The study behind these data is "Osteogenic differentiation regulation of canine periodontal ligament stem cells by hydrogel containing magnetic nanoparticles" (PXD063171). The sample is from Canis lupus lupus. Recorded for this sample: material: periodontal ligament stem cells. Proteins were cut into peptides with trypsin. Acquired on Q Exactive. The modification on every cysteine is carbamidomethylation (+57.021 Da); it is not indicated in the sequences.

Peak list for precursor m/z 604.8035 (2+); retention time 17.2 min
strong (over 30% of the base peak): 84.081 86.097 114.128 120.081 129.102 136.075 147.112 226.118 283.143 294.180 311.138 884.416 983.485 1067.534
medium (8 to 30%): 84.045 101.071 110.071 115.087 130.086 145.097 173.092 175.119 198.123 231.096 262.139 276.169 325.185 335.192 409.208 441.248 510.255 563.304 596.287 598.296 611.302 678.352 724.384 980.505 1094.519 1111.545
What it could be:
#1 PQVCLTTFDK: 99%
PTMs: only the fixed ones; Elemental formula: C53H85N13O17S; Monoisotopic mass: 1207.5907 Da; Precursor mass error: +1.4 ppm; Explained intensity: 52%; Backbone bonds with an ion: 9 of 9; Measured neutral mass: 1207.592 Da
Assignments:
m/z 84.05: immonium Q-NH3
m/z 84.08: immonium K-NH3
m/z 86.10: immonium L/I
m/z 101.07: immonium Q
m/z 120.08: immonium F
m/z 129.10: y1-H2O
m/z 130.09: y1-NH3
m/z 147.11: y1
m/z 198.12: a2
m/z 226.12: b2
m/z 262.14: y2
m/z 325.19: b3
m/z 409.21: y3
m/z 510.26: y4
m/z 596.29: precursor-NH3++
m/z 598.30: b5
m/z 611.30: y5
m/z 724.38: y6
m/z 884.42: y7
m/z 983.49: y8
m/z 1094.52: y9-NH3
m/z 1111.55: y9